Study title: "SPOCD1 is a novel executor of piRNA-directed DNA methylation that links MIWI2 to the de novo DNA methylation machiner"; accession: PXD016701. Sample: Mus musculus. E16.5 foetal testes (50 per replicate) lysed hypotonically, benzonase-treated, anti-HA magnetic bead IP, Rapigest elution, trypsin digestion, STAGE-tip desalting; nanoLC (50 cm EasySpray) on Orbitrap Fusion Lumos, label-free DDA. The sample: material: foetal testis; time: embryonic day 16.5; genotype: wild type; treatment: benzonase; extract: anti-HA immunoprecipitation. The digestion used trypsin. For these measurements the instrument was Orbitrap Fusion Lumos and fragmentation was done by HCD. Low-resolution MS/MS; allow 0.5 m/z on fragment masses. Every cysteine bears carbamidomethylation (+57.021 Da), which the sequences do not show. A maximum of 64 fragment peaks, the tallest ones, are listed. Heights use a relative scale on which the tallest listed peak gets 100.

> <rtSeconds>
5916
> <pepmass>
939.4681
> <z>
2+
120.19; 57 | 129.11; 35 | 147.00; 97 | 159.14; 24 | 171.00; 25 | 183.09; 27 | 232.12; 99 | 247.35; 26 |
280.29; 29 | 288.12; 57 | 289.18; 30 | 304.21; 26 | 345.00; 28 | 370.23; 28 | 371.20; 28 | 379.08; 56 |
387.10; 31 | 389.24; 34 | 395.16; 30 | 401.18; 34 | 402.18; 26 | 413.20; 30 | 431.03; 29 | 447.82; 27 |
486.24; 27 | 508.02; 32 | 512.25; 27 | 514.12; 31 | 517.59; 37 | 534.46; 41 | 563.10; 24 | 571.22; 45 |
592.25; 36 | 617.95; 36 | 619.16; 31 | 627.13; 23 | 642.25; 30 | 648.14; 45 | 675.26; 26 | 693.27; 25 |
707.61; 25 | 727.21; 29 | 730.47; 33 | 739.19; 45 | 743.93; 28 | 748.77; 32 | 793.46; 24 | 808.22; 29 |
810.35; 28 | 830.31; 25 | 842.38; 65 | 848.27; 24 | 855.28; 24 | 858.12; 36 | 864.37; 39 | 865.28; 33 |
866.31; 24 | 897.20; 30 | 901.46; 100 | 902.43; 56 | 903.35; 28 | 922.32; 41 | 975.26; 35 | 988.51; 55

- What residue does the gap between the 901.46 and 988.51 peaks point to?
  The distance between the peaks is 87.05, which fits the residue mass of serine (S), 87.03.

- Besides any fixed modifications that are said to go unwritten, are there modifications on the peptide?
  No, none.

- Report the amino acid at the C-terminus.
  Lysine [K].

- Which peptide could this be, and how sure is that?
  ACFVGLIESPEGTQELK 99%

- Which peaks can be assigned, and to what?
  y1 at 147.00; y3 at 389.24; y6 at 675.26; y8 at 901.46; y9 at 988.51; b2 at 232.12; b3 at 379.08; b6 at 648.14; y1-H2O at 129.11; y3-H2O at 371.20; imm. F at 120.19; y8 isotope at 902.43